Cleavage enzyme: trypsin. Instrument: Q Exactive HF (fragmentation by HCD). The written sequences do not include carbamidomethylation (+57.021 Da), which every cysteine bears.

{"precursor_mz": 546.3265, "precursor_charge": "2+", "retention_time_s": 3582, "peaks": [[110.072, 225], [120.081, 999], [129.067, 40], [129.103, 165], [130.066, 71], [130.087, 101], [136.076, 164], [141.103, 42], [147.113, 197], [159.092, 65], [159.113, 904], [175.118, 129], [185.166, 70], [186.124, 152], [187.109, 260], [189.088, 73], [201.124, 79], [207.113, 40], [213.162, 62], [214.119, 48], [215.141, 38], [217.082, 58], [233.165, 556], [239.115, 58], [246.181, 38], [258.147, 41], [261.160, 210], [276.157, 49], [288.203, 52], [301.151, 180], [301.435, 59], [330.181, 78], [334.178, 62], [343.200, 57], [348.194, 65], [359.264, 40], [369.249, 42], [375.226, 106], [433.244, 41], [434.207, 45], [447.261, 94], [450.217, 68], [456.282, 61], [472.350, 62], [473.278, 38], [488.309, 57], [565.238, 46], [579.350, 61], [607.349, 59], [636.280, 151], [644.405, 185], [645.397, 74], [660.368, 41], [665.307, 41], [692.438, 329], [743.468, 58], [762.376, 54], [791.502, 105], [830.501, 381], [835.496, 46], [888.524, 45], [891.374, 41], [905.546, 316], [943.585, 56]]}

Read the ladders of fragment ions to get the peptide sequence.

The 2+ precursor at m/z 546.3265 corresponds to a neutral mass of 1090.638 Da.

In the y series, reading runs from the C-terminus and begins at water plus a proton (19.018):
y1 147.113: +128.095 = K
y2 246.181: +99.068 = V
y3 359.264: +113.083 = L/I
y4 472.350: +113.086 = L/I
y6 692.438: +220.088 = maybe G + Y; order not shown
y7 791.502: +99.064 = V
y8 905.546: +114.044 = N
Intact peptide (MH+) less the final y ion: 186.10 = maybe S + V; order not shown

Here is the b series, read from the N-terminus and starting from a proton (1.007):
b2 187.109: +186.102 = maybe S + V; order not shown
b3 301.151: +114.042 = N

What the steps support is [186.102]NV[220.088]LLVK; they leave the rest open. Mass does not tell L from I, so L stands for either.

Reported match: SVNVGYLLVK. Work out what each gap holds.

The gap of 186.102 is SV, calculated 186.100.
The gap of 220.088 is GY, calculated 220.085.
The whole peptide comes to 1090.639 Da, against 1090.638 measured.

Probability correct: 99%
Labelled peaks: 159.113 a2 | 692.438 y6 | 905.546 y8 | 187.109 b2 | 147.113 y1 | 301.151 b3 | 129.103 y1-H2O | 136.076 Y immonium | 791.502 y7 | 130.087 y1-NH3 | 447.261 int(GYLL) | 472.350 y4 | 334.178 int(GYL) | 888.524 y8-NH3 | 433.244 int(VGYL) | 359.264 y3 | 246.181 y2